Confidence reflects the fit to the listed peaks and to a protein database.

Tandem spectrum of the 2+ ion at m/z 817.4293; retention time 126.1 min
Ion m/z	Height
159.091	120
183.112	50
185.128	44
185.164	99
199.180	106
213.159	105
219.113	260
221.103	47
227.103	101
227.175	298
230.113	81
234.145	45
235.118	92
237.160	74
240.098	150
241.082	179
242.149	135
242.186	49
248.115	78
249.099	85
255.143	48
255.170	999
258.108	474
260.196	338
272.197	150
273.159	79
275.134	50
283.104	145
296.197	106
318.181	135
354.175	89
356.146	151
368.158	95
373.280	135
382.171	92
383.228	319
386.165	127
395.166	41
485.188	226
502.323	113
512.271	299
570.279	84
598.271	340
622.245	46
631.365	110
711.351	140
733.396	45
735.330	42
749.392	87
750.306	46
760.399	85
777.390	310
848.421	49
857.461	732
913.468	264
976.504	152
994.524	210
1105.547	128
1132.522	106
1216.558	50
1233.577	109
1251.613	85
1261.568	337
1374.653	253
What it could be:
- [Formyl]-LIQEQHPEEELIK [90%]
Mass error: +5.0 ppm
Bonds covered: 9 of 12
Protein: Spectrin alpha chain, non-erythrocytic 1 (Sptan1, P16546)
Observed mass: 1632.844 Da
Fragment ions:
* 227.103 = int. PE
* 227.175 = a2
* 230.113 = int. QE-CO
* 235.118 = int. HP
* 237.160 = b2-H2O
* 240.098 = int. QE-H2O
* 242.149 = int. IQ
* 242.186 = y2-H2O
* 255.170 = b2
* 258.108 = int. QE
* 260.196 = y2
* 356.146 = int. PEE
* 368.158 = int. QEQ-H2O
* 373.280 = y3
* 383.228 = b3
* 386.165 = int. QEQ
* 395.166 = int. EQH
* 485.188 = int. PEEE
* 502.323 = y4
* 512.271 = b4
* 598.271 = int. PEEEL
* 631.365 = y5
* 711.351 = int. PEEELI
* 749.392 = a6
* 777.390 = b6
* 857.461 = y7
* 976.504 = y8-H2O
* 994.524 = y8
* 1105.547 = y9-NH3
* 1132.522 = b9
* 1233.577 = a10
* 1251.613 = y10
* 1261.568 = b10
* 1374.653 = b11

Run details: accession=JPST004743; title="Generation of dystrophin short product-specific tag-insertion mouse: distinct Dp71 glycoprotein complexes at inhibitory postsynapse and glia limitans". The analysed material came from Mus musculus. Protease used: trypsin. Fragmentation: HCD; instrument: Q Exactive.